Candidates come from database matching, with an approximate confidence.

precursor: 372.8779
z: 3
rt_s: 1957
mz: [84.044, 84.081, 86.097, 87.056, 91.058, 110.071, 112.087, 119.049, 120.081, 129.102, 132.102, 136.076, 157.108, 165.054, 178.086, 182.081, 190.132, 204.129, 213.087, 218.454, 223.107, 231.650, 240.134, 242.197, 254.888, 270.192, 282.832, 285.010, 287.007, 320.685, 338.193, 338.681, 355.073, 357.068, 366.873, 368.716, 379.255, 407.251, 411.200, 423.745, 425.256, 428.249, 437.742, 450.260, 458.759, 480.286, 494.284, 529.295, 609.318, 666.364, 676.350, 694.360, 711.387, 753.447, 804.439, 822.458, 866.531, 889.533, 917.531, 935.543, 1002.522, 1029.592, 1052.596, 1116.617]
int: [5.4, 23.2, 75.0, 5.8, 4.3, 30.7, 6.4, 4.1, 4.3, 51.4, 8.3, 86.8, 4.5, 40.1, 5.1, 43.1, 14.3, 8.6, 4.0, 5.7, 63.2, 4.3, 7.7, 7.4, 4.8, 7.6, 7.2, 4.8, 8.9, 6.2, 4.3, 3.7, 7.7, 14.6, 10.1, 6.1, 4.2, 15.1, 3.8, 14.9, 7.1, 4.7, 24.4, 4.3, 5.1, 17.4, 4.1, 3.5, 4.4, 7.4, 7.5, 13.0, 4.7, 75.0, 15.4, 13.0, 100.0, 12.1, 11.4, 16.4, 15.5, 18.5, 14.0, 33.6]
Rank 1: RIHTGEKLY
Posterior probability: 65%
Alternatives: RLHTGEKLY, probability 30%
These differ only by I and L, which have the same mass.
Fragment ions, assuming the first: 182.081: y1; 609.318: y5; 270.192: b2; 407.251: b3; 204.129: b3++; 694.360: b6; 822.458: b7; 935.543: b8; 676.350: b6-H2O; 338.681: b6-H2O++; 917.531: b8-H2O; 242.197: a2; 379.255: a3; 666.364: a6; 366.873: parent-H2O+++; 1116.617: parent; 428.249: internal-GEKL; 84.044: immonium E-H2O; 84.081: immonium K-NH3; 86.097: immonium L/I; 110.071: immonium H; 112.087: immonium R-NH3; 136.076: immonium Y

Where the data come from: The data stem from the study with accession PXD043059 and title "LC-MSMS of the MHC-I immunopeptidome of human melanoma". Taxon: Homo sapiens. Sample details: extract: MHC class I immunoprecipitated peptides. No digest: the peptides were measured without adding a protease. Acquisition instrument: orbitrap.